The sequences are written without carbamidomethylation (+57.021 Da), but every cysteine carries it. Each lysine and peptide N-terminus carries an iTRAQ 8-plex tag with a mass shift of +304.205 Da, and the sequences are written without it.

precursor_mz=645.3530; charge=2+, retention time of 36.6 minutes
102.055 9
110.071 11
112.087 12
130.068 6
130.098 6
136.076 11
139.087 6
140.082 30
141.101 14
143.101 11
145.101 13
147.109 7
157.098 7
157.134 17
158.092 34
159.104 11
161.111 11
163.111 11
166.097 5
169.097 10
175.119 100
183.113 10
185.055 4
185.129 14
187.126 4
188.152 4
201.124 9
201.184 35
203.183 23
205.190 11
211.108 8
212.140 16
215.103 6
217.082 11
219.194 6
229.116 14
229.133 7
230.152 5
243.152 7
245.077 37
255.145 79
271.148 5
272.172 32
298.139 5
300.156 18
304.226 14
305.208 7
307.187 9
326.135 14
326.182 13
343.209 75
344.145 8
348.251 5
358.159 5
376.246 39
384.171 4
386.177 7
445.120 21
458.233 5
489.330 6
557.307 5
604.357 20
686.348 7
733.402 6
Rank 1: ALDEVDAPR (firm)
Chemical formula: C48[13C]7H92N15[15N]O19
Calculated mass: 1288.6930 Da
Mass error: -1.2 ppm
Explained intensity: 59%
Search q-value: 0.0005
Order taken from the database: none
Ion assignments: y1 (175.119), y2 (272.172), y3 (343.209), y4 (458.233), y5 (557.307), y6 (686.348), b1 (376.246), b2 (489.330), b3 (604.357), b4 (733.402), y1-NH3 (158.092), y2-NH3 (255.145), y3-NH3 (326.182), a1 (348.251), int. AP-CO (141.101), int. AP (169.097), int. LD-CO (201.124), int. VD (215.103), int. DE-CO (217.082), int. LD (229.116), int. DE (245.077), int. DEV-H2O (326.135), int. DEV (344.145), int. LDE (358.159), Imm-E (102.055), Imm-R-NH3 (112.087), whole tag (305.208)

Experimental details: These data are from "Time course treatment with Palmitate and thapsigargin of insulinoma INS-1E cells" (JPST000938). Sample: Rattus rattus. Sample details: material: INS-1E insulinoma cells; strain: INS-1E. The digest was prepared with trypsin. Which instrument and fragmentation? LTQ Orbitrap Velos and HCD.